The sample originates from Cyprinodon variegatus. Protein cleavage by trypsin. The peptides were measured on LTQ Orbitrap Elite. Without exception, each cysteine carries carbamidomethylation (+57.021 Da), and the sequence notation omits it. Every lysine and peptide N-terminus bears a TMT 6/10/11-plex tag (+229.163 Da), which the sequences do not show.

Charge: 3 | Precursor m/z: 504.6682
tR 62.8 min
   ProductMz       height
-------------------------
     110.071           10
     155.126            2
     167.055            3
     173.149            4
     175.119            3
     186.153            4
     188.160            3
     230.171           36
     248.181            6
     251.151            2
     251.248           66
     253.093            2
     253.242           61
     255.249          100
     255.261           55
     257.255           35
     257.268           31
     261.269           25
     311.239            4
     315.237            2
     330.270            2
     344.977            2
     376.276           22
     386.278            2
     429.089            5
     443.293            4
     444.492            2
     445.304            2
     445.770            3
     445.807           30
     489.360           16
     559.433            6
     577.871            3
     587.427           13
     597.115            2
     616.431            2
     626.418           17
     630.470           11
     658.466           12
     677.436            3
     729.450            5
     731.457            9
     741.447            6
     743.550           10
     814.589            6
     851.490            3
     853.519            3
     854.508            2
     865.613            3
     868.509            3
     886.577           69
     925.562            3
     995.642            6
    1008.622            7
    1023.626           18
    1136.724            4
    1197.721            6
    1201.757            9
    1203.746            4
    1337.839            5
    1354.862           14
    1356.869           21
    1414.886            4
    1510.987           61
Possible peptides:
1. KAIDHLK - fairly confident, 95%
PTMs: only the fixed ones; Mass error: +1.6 ppm; Cleavages seen: 6 of 6; Measured neutral mass: 1510.983 Da; Order taken from the database: none
Assignments: 886.577: b4+ | 230.171: whole tag | 376.276: y1+ | 1023.626: b5+ | 626.418: y3+ | 489.360: y2+ | 587.427: b1+ | 658.466: b2+ | 630.470: a2+ | 743.550: a3+ | 110.071: imm. H | 559.433: a1+ | 995.642: a5+ | 741.447: y4+ | 1136.724: b6+ | 925.562: y6+ | 386.278: b3++